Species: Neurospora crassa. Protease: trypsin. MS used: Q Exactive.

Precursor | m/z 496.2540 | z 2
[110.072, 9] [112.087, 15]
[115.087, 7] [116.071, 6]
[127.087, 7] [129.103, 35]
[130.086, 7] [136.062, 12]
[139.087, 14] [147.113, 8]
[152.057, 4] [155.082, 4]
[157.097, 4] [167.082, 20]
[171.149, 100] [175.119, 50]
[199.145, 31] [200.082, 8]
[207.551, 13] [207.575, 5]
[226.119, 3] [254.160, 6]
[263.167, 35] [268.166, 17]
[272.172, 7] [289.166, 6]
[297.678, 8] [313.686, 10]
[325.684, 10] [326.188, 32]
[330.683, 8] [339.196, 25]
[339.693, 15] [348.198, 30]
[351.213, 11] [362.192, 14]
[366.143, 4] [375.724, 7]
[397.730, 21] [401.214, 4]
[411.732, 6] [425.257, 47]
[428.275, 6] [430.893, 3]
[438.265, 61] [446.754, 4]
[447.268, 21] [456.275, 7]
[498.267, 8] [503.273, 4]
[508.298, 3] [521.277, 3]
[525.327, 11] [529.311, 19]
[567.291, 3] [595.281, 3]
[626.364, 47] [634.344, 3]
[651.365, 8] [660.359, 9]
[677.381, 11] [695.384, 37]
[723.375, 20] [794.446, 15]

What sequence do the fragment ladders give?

From precursor m/z 496.2540 and charge 2+, the neutral mass comes to 990.493 Da.

y-ion series, C-terminus onward, starting at 19.018 (water plus a proton):
y1 147.113: +128.095 = K
y? 529.311: +382.198 = a gap, not read here
y? 626.364: +97.053 = P
Remaining mass between the last y ion and MH+: 365.14 = a gap, not read here

b ions, from the N-terminus, starting at a proton (1.007):
b2 199.145: +198.138 = maybe V + V
b3 366.143: +166.998 = S(+79.97)

These singly charged ions give only part of the sequence: {198.138}S(ph)P{382.198}K.

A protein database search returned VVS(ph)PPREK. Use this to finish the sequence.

Gap 198.138 -> VV (198.137)
Gap 382.198 -> PRE (382.196)
The whole peptide comes to 990.490 Da, against 990.493 measured.

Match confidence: almost certain
Identified fragments:
Imm-R-NH3	112.087
y1-H2O+	129.103
y1-NH3+	130.086
y1+	147.113
a2+	171.149
b2+	199.145
b3-H3PO4+	268.166
y5++	313.686
y6-H3PO4++	348.198
internal PPR	351.213
b3+	366.143
y7-H3PO4++	397.730
prec-H3PO4++	447.268
y4+	529.311
y5+	626.364
y6-H3PO4+	695.384